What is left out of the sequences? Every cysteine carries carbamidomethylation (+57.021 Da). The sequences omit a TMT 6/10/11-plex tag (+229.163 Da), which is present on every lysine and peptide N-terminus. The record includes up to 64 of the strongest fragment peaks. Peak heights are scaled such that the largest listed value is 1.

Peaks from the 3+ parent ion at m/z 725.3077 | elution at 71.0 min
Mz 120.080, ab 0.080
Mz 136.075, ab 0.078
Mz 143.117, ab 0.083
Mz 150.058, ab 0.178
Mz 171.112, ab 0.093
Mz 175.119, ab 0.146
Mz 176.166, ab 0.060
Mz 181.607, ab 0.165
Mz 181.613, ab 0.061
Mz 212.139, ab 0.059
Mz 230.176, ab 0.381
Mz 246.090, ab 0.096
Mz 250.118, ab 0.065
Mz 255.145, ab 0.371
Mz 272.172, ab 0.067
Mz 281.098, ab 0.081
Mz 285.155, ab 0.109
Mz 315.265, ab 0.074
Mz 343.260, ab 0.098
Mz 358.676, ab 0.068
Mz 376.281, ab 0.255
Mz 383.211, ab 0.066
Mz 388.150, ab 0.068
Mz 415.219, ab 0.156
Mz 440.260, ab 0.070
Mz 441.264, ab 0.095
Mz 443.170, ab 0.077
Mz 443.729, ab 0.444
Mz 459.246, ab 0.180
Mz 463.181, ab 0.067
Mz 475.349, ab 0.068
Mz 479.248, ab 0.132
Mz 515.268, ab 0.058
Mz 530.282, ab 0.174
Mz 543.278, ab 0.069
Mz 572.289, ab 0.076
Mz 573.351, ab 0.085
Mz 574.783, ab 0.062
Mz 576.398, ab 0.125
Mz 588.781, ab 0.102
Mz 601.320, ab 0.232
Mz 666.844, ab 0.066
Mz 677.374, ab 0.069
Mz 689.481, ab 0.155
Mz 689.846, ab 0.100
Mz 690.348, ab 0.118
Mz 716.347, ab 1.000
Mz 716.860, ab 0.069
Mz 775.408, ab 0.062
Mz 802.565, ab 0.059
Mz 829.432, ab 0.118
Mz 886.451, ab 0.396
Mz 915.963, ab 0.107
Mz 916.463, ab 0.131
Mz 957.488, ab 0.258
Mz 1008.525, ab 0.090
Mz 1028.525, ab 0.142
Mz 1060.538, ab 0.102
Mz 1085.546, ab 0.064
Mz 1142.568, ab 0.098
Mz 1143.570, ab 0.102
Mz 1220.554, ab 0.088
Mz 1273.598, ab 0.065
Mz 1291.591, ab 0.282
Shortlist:
1) NDAADLGAAGGMGGMGGM(ox)GGMM	0.35
2) NDAADLGAAGGMGGM(ox)GGMGGMM	0.35
3) NDAADLGAAGGM(ox)GGMGGMGGMM	0.20
4) NDAADLGAAGGMGGMGGMGGM(ox)M	0.05
The site of the modification is ambiguous.
From protein: Chaperonin GroEL (groEL, P0A6F7)
Precursor neutral mass: 2172.901 Da
Peak annotations, taking the likeliest candidate: 150.058 is y1 | 246.090 is GGM internal | 281.098 is y2 | 459.246 is b2 | 530.282 is b3 | 601.320 is b4 | 716.347 is b5 | 829.432 is b6 | 886.451 is b7 | 957.488 is b8 | 1028.525 is b9 | 1085.546 is b10 | 1142.568 is b11 | 1143.570 is b11 iso1 | 1273.598 is b12

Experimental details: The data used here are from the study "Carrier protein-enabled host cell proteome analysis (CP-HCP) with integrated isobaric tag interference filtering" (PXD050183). Material from Escherichia coli was analysed. Conditions of this sample: strain: DH5-alpha; material: cell lysate digest; medium: LB broth. The protease used was trypsin. The measurements used Orbitrap Fusion as the mass spectrometer and HCD for fragmentation.